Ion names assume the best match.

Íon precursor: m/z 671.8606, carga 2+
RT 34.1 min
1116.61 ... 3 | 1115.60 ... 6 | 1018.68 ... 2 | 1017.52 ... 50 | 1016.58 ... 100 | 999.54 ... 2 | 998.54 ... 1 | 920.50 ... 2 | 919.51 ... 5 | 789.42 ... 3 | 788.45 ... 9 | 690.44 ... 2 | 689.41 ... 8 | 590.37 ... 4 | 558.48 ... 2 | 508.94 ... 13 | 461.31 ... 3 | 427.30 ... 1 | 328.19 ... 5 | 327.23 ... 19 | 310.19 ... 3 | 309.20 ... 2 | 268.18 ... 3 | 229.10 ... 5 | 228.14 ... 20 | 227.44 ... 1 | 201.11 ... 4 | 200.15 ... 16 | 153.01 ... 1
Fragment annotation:
461.31: y4
590.37: y5
689.41: y6
788.45: y7
919.51: y8
1016.58: y9
508.94: y9++
1115.60: y10
558.48: y10++
228.14: b2
327.23: b3
998.54: y9-H2O
999.54: y9-NH3
309.20: b3-H2O
310.19: b3-NH3
200.15: a2
690.44: y6 isotope
789.42: y7 isotope
920.50: y8 isotope
1017.52: y9 isotope
1116.61: y10 isotope
Peptide matches:
- NLVPMVVEQTGR (confidence 99%)
Chemical formula: C57H99N17O18S
Precursor error: -0.6 ppm
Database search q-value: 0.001
Neutral mass: 1341.707 Da
Residues whose order the peaks leave open: N1-L2, Q9-R12

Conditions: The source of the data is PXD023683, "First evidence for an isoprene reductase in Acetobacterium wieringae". An anaerobic enrichment culture dominated by Acetobacterium wieringae (with a minor Comamonas sp.) was grown on H2/bicarbonate with or without isoprene to find proteins involved in isoprene reduction to methylbutene. Label-free comparative metaproteomics of replicate cultures from both conditions was combined with metagenome-assembled genomes. Recorded for this sample: organism: enrichment culture (Acetobacterium wieringae and Comamonas sp.); material: cells; medium: H2/bicarbonate minimal medium; treatment: isoprene; time: 10 days. The proteins underwent trypsin digestion. The measurements used Orbitrap Fusion Lumos as the mass spectrometer and HCD for fragmentation. Fragments were measured at unit resolution, so match them within 0.5 m/z.